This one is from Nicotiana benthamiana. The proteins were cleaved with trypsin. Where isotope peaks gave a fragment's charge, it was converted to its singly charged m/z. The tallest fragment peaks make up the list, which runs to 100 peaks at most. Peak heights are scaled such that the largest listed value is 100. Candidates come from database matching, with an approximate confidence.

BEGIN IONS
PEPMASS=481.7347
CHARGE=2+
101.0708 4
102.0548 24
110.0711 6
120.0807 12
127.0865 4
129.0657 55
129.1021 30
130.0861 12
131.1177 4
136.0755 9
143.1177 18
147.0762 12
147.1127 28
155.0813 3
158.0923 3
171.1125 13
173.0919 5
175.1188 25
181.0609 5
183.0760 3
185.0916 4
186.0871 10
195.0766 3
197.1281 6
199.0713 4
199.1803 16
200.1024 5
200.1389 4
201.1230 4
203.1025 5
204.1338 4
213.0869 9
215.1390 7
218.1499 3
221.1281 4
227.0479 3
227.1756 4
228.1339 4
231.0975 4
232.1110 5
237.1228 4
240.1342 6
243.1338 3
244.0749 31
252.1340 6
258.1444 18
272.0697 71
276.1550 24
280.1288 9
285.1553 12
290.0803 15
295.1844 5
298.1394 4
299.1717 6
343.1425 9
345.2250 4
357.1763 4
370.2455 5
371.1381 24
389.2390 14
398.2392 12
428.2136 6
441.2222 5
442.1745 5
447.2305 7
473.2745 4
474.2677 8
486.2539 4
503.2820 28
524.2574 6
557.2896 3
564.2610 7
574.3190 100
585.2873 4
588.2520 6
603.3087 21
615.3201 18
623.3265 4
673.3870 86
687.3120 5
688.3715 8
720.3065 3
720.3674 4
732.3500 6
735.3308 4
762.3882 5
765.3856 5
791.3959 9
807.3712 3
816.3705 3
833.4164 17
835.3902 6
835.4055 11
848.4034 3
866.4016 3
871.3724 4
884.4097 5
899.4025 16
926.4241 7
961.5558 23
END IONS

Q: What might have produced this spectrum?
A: EC[Carbamidomethyl]VANIEK, probability 99%

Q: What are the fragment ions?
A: {"y5+": 574.3190, "y6+": 673.3870, "b2-H2O+": 272.0697, "y1-H2O+": 129.1021, "y4+": 503.2820, "y1+": 147.1127, "y2+": 276.1550, "a1+": 102.0548, "b3-H2O+": 371.1381, "int. VA-CO": 143.1177, "y2-H2O+": 258.1444, "y7+": 833.4164, "b2+": 290.0803, "y3+": 389.2390, "int. VA": 171.1125, "y1-NH3+": 130.0861, "int. VAN": 285.1553, "int. VANI": 398.2392, "int. AN": 186.0871, "int. IE-CO": 215.1390, "int. ANI": 299.1717, "int. ANIE": 428.2136, "b4-H2O+": 442.1745, "b6+": 687.3120, "y4-NH3+": 486.2539, "int. NI-CO": 200.1389, "int. NIE": 357.1763, "int. NI": 228.1339, "y5-NH3+": 557.2896, "int. AN-CO": 158.0923, "int. IE": 243.1338}

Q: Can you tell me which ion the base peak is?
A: m/z 574.3190 is y5+: the last 5 residues (ANIEK), charge 1+.